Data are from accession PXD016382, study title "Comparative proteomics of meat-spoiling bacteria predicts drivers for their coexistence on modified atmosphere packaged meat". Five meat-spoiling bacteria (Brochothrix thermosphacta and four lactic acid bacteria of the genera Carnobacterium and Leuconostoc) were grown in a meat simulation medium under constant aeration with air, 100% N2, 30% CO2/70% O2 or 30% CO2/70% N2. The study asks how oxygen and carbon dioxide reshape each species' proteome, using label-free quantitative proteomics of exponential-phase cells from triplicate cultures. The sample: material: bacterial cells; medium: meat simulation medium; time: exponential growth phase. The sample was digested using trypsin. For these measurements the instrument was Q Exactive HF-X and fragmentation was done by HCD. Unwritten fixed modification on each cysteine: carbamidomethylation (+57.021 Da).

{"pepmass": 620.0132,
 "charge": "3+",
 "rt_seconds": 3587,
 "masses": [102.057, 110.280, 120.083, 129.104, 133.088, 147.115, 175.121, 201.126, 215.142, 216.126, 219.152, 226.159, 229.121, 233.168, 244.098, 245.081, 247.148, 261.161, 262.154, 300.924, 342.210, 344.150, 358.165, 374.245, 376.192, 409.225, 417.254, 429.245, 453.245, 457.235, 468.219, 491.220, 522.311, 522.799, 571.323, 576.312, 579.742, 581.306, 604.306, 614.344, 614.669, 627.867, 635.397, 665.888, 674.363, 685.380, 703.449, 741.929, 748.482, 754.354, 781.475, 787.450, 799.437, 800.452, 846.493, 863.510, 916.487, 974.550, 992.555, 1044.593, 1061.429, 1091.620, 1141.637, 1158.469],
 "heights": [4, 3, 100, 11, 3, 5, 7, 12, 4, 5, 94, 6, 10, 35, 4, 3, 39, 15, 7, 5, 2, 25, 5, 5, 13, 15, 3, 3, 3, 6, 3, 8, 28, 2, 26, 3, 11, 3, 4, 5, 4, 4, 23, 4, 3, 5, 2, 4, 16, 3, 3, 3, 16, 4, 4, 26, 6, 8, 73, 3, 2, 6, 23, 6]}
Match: FLDIDIPKEIQEIER
Probability correct: 99%
Monoisotopic mass: 1856.9884 Da; Precursor mass error: +15.8 ppm; Matched intensity: 39%; Bond coverage: 11 of 14; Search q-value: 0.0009; From protein: Septation ring formation regulator EzrA (ezrA, A0A7Z8CXH2); Protein positions: 250-264; Protein's organism: Carnobacterium divergens; Precursor neutral mass: 1857.018 Da; Order not shown by the fragments: F1-L2, Q11-E12, I13-E14
Fragment assignments:
175.121 y1
417.254 y3
674.363 y5
787.450 y6
916.487 y7
1044.593 y8
522.799 y8²⁺
1141.637 y9
571.323 y9²⁺
627.867 y10²⁺
685.380 y11²⁺
741.929 y12²⁺
799.437 y13²⁺
261.161 b2
376.192 b3
604.306 b5
233.168 a2
576.312 a5
342.210 LDI internal
344.150 DID internal
457.235 LDID internal
102.057 immonium E
120.083 immonium F
Further peaks fit a co-eluting peptide: FVEDLILFSR [z=2] - b2 247.148, y2 262.154, y3 409.225, b4 491.220, y4 522.311, y5 635.397, y6 748.482, y7 863.510, y8 992.555, y9 1091.620